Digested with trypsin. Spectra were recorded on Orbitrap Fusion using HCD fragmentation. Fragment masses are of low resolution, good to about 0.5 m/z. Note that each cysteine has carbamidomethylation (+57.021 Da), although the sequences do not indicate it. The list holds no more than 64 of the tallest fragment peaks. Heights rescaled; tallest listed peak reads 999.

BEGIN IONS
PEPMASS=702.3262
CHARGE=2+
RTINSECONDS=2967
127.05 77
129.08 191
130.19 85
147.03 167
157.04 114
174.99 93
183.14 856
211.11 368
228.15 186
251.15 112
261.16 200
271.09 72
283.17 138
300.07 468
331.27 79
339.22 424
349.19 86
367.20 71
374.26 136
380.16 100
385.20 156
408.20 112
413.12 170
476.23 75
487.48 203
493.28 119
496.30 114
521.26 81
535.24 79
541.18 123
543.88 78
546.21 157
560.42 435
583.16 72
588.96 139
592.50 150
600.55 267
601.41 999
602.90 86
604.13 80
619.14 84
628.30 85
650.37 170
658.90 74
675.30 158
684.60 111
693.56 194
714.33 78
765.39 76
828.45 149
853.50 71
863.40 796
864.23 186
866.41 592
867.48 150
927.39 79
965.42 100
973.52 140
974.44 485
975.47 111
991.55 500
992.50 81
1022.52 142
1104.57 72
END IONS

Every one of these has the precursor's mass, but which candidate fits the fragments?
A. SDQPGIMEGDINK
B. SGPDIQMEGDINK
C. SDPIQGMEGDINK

C, peptide SDPIQGMEGDINK. Tally of matched b and y ions: 8 for A, 6 for B and 14 for C.

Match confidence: almost certain
Peak annotations: 601.41 = y11^2, 863.40 = y8, 991.55 = y9, 974.44 = y9-NH3, 300.07 = b3, 261.16 = y2, 693.56 = precursor-H2O^2, 129.08 = y1-H2O, 864.23 = y8 M+1, 413.12 = b4, 147.03 = y1, 675.30 = y6, 546.21 = y5, 385.20 = a4, 374.26 = y3, 541.18 = b5, 496.30 = y9^2, 975.47 = y9-NH3 M+1, 174.99 = a2, 992.50 = y9 M+1, 543.88 = y10-H2O^2, 658.90 = y12^2, 1104.57 = y10